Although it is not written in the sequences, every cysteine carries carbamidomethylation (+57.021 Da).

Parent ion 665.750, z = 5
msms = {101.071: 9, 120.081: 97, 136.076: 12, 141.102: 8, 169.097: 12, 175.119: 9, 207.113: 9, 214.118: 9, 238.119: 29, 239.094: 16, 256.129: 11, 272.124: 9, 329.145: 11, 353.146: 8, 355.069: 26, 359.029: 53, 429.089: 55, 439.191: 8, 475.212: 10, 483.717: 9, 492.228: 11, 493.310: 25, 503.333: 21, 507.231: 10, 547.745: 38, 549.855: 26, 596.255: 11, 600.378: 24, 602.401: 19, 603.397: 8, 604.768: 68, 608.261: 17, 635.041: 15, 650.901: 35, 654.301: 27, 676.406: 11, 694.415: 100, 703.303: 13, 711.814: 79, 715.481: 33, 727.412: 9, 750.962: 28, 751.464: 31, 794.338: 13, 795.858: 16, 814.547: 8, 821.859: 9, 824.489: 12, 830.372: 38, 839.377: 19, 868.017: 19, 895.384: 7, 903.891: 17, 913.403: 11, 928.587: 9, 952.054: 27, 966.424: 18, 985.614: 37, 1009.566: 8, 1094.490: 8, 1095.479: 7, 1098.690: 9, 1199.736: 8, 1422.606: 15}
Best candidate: M[+15.9949]SHHVWTAQNVDPASFLSTTLGNVLVTVKR, 0.99
Chemical formula: C147H234N42O44S
From protein: Exocyst complex component 1 (EXOC1, Q9NV70)
Precursor neutral mass: 3323.714 Da
Assigned peaks: 101.071 -> imm. Q | 120.081 -> imm. F | 141.102 -> int. PA-CO | 169.097 -> int. PA | 175.119 -> y1 | 214.118 -> int. NV | 238.119 -> int. PAS-H2O | 256.129 -> int. PAS | 329.145 -> int. NVD | 439.191 -> b7-H2O²⁺ | 483.717 -> b8²⁺ | 493.310 -> y9²⁺ | 503.333 -> y4 | 507.231 -> b13³⁺ | 547.745 -> b9²⁺ | 549.855 -> y10²⁺ | 596.255 -> b10-NH3²⁺ | 600.378 -> y11²⁺ | 602.401 -> y5 | 604.768 -> b10²⁺ | 608.261 -> b5 | 635.041 -> y18³⁺ | 650.901 -> y12²⁺ | 654.301 -> b11²⁺ | 694.415 -> y13²⁺ | 703.303 -> b12-NH3²⁺ | 711.814 -> b12²⁺ | 715.481 -> y6 | 750.962 -> y14²⁺ | 751.464 -> y14²⁺ iso1 | 794.338 -> b6 | 795.858 -> b14²⁺ | 814.547 -> y7 | 824.489 -> y15²⁺ | 830.372 -> b15-H2O²⁺ | 839.377 -> b15²⁺ | 868.017 -> y16²⁺ | 895.384 -> b7 | 928.587 -> y8 | 952.054 -> y18²⁺ | 966.424 -> b8 | 985.614 -> y9 | 1009.566 -> y19²⁺ | 1094.490 -> b9 | 1098.690 -> y10 | 1199.736 -> y11 | 1422.606 -> b12

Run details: Organism: Homo sapiens. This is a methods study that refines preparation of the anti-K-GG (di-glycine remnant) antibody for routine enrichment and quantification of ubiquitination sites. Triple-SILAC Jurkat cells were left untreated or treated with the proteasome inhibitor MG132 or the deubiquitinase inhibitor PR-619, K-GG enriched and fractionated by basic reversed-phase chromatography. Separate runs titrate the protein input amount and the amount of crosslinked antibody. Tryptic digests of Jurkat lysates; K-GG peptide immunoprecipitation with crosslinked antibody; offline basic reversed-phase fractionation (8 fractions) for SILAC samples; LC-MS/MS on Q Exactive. Experimental condition: strain: Jurkat; extract: K-GG peptide immunoprecipitation; method: SILAC triple labelling (light/medium/heavy), basic reversed-phase fractionation; fraction: basic reversed-phase fraction 8. The digest was prepared with trypsin. The experiment used HCD for fragmentation.